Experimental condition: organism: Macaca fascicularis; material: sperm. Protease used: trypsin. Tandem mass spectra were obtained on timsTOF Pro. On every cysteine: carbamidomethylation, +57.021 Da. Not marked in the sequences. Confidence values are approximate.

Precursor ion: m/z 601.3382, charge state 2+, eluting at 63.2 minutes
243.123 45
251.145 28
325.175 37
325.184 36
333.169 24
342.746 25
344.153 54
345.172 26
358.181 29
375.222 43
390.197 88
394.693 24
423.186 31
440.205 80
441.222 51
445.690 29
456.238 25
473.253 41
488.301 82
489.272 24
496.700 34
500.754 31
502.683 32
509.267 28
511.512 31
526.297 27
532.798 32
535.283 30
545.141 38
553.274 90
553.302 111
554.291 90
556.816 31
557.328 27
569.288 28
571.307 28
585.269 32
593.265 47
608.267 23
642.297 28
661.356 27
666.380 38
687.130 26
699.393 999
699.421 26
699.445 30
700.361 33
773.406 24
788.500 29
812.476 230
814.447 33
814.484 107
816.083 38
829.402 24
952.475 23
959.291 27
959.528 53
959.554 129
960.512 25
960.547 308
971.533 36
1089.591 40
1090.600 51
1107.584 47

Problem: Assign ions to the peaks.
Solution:
internal LPN 325.184
y3 375.222
b3 390.197
internal PNLD 440.205
internal NLDI 456.238
y4 488.301
y6 699.393
y7 812.476

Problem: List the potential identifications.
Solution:
- LEFLPNLDIK [0.98]

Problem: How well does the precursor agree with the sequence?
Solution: A theoretical m/z of 601.3450 puts the error at -11.3 ppm.